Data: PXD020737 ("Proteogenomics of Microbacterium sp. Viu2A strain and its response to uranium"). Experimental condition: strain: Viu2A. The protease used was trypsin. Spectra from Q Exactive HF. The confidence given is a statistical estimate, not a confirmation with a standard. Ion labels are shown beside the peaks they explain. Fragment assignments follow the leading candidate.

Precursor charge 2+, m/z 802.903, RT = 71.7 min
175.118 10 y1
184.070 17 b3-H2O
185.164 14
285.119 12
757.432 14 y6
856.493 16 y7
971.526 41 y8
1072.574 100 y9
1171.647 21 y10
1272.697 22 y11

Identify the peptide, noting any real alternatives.
1. GSGMTVTDVNQLVQR, 99%